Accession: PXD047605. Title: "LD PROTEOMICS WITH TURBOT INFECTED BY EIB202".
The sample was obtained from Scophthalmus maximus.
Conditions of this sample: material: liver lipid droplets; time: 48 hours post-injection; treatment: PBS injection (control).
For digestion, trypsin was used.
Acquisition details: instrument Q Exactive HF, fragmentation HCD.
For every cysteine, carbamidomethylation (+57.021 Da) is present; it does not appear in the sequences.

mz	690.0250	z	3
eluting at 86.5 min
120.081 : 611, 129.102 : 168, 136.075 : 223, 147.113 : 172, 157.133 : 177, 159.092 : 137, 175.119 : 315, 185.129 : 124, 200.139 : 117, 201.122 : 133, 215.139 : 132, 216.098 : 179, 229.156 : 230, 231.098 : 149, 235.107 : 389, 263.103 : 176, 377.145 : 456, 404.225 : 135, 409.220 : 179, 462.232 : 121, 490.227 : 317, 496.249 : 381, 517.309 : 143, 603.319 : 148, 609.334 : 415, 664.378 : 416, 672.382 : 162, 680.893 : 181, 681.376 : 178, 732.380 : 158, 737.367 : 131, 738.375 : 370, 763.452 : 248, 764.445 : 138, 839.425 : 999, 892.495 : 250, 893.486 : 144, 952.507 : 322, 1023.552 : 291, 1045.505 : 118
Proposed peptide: DFNIILDDVAITELSFSR (confidence 99%)
Modifications: none
Elemental formula: C93H146N22O31
Theoretical neutral mass: 2067.0524 Da
Neutral mass: 2067.053 Da
Annotation:
120.081 : 611 imm F, 129.102 : 168 unknown, 136.075 : 223 unknown, 147.113 : 172 unknown, 157.133 : 177 AI-CO internal, 159.092 : 137 unknown, 175.119 : 315 y1, 185.129 : 124 AI internal, 200.139 : 117 unknown, 201.122 : 133 LS internal, 215.139 : 132 IT internal, 216.098 : 179 unknown, 229.156 : 230 unknown, 231.098 : 149 TE internal, 235.107 : 389 a2, 263.103 : 176 b2, 377.145 : 456 b3, 404.225 : 135 unknown, 409.220 : 179 y3, 462.232 : 121 a4, 490.227 : 317 b4, 496.249 : 381 y4, 517.309 : 143 unknown, 603.319 : 148 b5, 609.334 : 415 y5, 664.378 : 416 unknown, 672.382 : 162 unknown, 680.893 : 181 unknown, 681.376 : 178 unknown, 732.380 : 158 unknown, 737.367 : 131 unknown, 738.375 : 370 y6, 763.452 : 248 unknown, 764.445 : 138 unknown, 839.425 : 999 y7, 892.495 : 250 unknown, 893.486 : 144 unknown, 952.507 : 322 y8, 1023.552 : 291 y9, 1045.505 : 118 b9